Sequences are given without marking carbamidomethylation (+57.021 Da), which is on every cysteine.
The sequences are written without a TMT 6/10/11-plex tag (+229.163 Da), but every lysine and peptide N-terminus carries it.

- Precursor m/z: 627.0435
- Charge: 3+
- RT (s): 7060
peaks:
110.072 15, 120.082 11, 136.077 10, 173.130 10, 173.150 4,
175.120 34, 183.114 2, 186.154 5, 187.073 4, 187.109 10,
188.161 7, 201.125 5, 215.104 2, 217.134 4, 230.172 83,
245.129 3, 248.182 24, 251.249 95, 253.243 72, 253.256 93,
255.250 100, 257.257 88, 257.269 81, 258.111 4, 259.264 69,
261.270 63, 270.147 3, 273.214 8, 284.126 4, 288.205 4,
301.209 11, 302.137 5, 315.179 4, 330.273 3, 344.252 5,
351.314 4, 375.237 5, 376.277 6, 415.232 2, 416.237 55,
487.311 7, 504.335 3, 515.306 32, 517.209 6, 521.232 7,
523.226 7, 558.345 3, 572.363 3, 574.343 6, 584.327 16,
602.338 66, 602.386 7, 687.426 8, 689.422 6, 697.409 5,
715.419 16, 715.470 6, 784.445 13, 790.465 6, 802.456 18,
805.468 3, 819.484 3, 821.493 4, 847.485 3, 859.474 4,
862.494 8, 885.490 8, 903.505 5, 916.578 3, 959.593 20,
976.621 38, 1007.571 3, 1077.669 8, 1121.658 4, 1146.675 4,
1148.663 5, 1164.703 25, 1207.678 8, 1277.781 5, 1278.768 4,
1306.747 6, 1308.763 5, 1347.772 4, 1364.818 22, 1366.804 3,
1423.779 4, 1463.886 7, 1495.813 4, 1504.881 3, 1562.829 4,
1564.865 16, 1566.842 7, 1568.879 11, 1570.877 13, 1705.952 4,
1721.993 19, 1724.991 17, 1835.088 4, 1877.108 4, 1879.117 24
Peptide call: ADVSISTPFKSIR
Confidence: 99%
Elemental formula: C79[13C]8H145N19[15N]2O24 | Calculated mass: 1878.0980 Da | Precursor mass error: +5.6 ppm | Intensity explained: 37% | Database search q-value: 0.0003 | Neutral mass: 1878.109 Da
Peak labels:
  120.082 immonium F
  175.120 y1
  230.172 intact tag
  273.214 a1
  284.126 internal DVS-H2O
  288.205 y2
  301.209 b1
  302.137 internal DVS
  375.237 y3
  416.237 b2
  487.311 a3
  515.306 b3
  574.343 y8-NH3++
  584.327 b4-H2O
  602.338 b4
  602.386 internal PFK
  687.426 a5
  689.422 internal PFKS
  697.409 b5-H2O
  715.419 b5
  715.470 y4-NH3
  784.445 b6-H2O
  802.456 b6
  885.490 b7-H2O
  903.505 b7
  959.593 y6-NH3
  976.621 y6
  1077.669 y7
  1164.703 y8
  1277.781 y9
  1364.818 y10
  1463.886 y11
  1504.881 b10
  1879.117 prec

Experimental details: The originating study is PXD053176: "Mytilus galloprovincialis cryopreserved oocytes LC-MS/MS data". Species sampled: Mytilus galloprovincialis. Recorded for this sample: material: oocytes; multiplexed conditions: seawater control, DMSO 1.5 M, ethylene glycol 1.5 M, each cryoprotectant with flash freezing or monitored slow freezing; fraction: 8. Proteolysis was carried out with trypsin. MS used: LTQ Orbitrap Elite.